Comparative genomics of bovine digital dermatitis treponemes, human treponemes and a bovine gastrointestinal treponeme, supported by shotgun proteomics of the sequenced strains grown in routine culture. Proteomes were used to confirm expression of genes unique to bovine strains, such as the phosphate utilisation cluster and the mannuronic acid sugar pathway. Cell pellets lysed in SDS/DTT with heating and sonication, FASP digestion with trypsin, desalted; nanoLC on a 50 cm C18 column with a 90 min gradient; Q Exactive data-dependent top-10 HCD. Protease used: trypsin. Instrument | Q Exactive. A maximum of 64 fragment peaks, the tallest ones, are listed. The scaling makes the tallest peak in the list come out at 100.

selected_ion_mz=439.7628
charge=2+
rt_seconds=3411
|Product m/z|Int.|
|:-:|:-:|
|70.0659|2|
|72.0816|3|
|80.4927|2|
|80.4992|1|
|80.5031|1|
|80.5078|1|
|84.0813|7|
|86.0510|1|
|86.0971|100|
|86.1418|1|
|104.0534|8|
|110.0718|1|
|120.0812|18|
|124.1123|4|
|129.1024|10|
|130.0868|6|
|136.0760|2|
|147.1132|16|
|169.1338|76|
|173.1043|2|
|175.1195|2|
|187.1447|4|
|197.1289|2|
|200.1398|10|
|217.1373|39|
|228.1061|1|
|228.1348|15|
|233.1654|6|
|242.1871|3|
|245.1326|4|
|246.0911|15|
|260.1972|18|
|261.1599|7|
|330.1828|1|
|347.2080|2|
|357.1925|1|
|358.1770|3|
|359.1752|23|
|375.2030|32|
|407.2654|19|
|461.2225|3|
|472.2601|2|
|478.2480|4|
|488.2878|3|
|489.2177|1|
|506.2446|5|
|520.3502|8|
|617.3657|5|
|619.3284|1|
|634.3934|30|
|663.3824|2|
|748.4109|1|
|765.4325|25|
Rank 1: LMNLFLK (likely); else IMNLFLK (unlikely)
I/L variants: identical fragment masses.
Measured neutral mass: 877.511 Da
Peak identities under the best match: 84.0813 is imm. K-NH3; 86.0971 is imm. L/I; 104.0534 is imm. M; 120.0812 is imm. F; 129.1024 is y1-H2O; 130.0868 is y1-NH3; 147.1132 is y1; 200.1398 is int. NL-CO; 217.1373 is a2; 228.1348 is int. NL; 233.1654 is int. LF-CO; 242.1871 is y2-H2O; 245.1326 is b2; 246.0911 is int. MN; 260.1972 is y2; 261.1599 is int. LF; 359.1752 is b3; 375.2030 is int. NLF; 407.2654 is y3; 472.2601 is b4; 488.2878 is int. NLFL; 506.2446 is int. MNLF; 520.3502 is y4; 617.3657 is y5-NH3; 619.3284 is b5; 634.3934 is y5; 748.4109 is y6-NH3; 765.4325 is y6